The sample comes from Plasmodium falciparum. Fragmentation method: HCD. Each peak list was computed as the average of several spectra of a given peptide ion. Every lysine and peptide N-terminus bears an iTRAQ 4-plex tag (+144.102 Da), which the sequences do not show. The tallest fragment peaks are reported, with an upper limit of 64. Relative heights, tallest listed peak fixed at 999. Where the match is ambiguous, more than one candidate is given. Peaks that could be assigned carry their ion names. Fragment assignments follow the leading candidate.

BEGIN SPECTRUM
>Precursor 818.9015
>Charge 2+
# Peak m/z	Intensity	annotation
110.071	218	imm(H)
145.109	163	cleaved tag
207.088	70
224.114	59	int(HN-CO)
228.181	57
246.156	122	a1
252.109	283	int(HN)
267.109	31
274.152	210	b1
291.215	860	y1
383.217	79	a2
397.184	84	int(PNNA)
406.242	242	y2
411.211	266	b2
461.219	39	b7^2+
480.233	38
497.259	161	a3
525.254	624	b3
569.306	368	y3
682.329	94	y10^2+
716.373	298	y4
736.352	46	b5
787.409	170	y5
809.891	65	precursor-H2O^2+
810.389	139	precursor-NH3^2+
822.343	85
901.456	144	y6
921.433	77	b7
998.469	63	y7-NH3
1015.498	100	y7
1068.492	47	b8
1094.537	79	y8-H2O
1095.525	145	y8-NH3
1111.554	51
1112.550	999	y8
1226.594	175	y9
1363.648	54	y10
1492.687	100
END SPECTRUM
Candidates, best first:
1) EHNPNNAFYDK (confidence 0.99)
PTMs: only the fixed ones
Theoretical neutral mass: 1635.7885 Da
Explained intensity: 94%
Order not shown by the fragments: none